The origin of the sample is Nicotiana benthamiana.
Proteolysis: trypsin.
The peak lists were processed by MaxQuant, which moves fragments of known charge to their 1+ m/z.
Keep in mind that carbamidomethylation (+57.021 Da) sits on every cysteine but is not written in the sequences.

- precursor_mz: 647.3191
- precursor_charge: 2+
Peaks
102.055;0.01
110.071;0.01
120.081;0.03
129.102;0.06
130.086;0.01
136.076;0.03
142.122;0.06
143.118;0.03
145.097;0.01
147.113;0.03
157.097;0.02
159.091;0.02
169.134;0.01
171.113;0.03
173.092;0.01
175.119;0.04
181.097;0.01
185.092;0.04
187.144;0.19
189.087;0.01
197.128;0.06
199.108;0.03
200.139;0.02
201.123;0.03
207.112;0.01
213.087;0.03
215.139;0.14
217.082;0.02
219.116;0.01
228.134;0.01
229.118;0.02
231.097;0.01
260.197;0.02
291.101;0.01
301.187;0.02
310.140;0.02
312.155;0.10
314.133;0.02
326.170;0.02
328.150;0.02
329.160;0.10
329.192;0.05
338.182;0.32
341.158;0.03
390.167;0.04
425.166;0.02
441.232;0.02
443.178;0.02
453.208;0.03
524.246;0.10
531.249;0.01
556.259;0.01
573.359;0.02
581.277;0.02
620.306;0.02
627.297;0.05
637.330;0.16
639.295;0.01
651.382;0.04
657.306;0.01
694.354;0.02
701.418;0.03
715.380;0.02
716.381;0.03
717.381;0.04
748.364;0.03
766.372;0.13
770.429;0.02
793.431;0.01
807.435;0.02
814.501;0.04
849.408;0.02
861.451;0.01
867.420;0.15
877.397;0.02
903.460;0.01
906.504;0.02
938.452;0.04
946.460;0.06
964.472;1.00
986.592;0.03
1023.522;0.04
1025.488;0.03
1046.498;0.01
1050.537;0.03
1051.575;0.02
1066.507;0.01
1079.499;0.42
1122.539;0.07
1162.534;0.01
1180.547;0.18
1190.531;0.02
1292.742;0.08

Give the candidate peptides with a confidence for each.
1. ITDPTELADYR (99%)

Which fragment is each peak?
102.055 immonium E, 136.076 immonium Y, 171.113 int. PT-CO, 175.119 y1, 181.097 int. PT-H2O, 185.092 int. DP-CO, 187.144 a2, 189.087 int. TD-CO, 197.128 b2-H2O, 199.108 int. PT, 213.087 int. DP, 215.139 b2, 217.082 int. TD, 231.097 int. TE, 310.140 int. PTE-H2O, 312.155 b3-H2O, 314.133 int. TDP, 328.150 int. PTE, 338.182 y2, 441.232 int. PTEL, 443.178 int. DPTE, 453.208 y3, 524.246 y4, 531.249 y9-H2O(2+), 620.306 y5-NH3, 627.297 int. PTELAD, 637.330 y5, 639.295 b6-H2O, 657.306 b6, 748.364 y6-H2O, 766.372 y6, 849.408 y7-H2O, 867.420 y7, 938.452 b9-H2O, 946.460 y8-H2O, 964.472 y8, 1079.499 y9, 1162.534 y10-H2O, 1180.547 y10

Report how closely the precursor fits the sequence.
The calculated value is m/z 647.3197, and the resulting error is -0.9 ppm.